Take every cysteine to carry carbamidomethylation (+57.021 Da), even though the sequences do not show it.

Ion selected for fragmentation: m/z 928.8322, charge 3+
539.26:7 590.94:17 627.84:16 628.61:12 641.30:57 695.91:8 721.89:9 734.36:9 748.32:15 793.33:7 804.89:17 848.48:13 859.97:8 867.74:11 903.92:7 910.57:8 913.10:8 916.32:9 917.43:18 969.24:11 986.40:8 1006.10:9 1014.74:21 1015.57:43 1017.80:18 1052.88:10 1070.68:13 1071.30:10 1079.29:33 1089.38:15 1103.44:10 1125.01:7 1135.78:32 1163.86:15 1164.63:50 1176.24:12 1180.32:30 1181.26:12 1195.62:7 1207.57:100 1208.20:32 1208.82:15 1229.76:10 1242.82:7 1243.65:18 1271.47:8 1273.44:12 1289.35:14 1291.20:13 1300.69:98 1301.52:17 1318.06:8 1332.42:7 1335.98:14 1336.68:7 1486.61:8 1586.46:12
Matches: {"IADASGLQWFSIITTPNPIFSHLAGK": "99%"}
PTMs: none | Calculated monoisotopic mass: 2783.4647 Da | Mass error: +3.6 ppm | Bonds covered: 15 of 25 | Precursor neutral mass: 2783.475 Da | Order not fixed by the main ion series: W9-F10, I13-T14, P16-N17, P18-A24, G25-K26
Assigned peaks: y9 (969.24), y11 (1180.32), y12^2 (641.30), y14^2 (748.32), y15^2 (804.89), y16^2 (848.48), y18^2 (1014.74), y19^2 (1079.29), y20^2 (1135.78), y21^2 (1164.63), y22^2 (1207.57), y23^2 (1242.82), y24^2 (1300.69), y25^2 (1335.98), b10 (1089.38), b11 (1176.24), b12 (1289.35), b24^2 (1291.20), b10-H2O (1071.30), b12-H2O (1271.47), y11 iso1 (1181.26)

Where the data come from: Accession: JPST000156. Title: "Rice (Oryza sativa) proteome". The biological source of the sample is Oryza sativa. Sample details: material: undifferentiated cultured cells; extract: tryptic digest; fraction: IEF fraction 5. Proteins were proteolysed with trypsin. Recorded on LTQ Orbitrap. The fragment scans are low resolution (about ±0.5 m/z).